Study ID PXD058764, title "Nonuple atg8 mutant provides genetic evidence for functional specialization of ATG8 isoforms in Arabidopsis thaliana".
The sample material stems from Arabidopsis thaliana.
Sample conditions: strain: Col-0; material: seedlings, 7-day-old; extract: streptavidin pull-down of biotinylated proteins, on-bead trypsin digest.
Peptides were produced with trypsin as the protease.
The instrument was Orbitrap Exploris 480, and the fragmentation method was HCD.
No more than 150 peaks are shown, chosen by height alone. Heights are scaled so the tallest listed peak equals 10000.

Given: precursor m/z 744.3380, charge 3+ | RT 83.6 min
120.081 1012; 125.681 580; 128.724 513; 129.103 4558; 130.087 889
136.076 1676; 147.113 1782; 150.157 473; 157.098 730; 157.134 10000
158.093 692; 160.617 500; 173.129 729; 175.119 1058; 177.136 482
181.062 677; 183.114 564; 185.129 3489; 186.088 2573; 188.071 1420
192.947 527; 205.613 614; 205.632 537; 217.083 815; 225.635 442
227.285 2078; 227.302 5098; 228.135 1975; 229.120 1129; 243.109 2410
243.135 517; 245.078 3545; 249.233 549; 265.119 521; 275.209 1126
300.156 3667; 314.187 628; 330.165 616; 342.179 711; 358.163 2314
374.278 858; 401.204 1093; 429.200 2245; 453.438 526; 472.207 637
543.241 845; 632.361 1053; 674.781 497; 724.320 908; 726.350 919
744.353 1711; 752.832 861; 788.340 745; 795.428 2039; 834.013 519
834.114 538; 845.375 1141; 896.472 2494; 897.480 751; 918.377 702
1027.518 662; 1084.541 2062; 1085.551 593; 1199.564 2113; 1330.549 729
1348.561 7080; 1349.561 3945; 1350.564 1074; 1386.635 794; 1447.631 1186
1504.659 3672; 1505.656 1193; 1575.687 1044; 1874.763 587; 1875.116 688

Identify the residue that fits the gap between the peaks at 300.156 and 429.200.
That is a gap of 129.044, so it matches glutamate (E) (residue mass 129.043).

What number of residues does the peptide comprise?
The peptide has 20 residues.

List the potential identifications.
  ALDEINAGVC(mmts)DGMTYEEVKK, probability 99%

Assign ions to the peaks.
129.103: y1-H2O+, 130.087: y1-NH3+, 136.076: Imm-Y, 147.113: y1+, 157.098: int(GV), 157.134: a2+, 158.093: int(NA-CO), 185.129: b2+, 186.088: int(NA), 217.083: int(DE-CO), 228.135: int(IN), 229.120: int(LD), 243.109: int(NAG), 243.135: int(EI), 245.078: int(DE), 265.119: int(TY), 275.209: y2+, 300.156: b3+, 342.179: int(NAGV), 358.163: int(LDE), 374.278: y3+, 401.204: a4+, 429.200: b4+, 472.207: int(DEIN), 632.361: y5+, 674.781: y11++, 724.320: y12++, 752.832: y13++, 795.428: y6+, 845.375: y15++, 896.472: y7+, 897.480: y7+ iso1, 1027.518: y8+, 1084.541: y9+, 1085.551: y9+ iso1, 1199.564: y10+, 1330.549: y11-H2O+, 1348.561: y11+, 1349.561: y11+ iso1, 1350.564: y11+ iso2, 1447.631: y12+, 1504.659: y13+, 1505.656: y13+ iso1, 1575.687: y14+

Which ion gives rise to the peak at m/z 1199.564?
It is y10+ at m/z 1199.564: the last 10 residues (DGMTYEEVKK), charge 1+.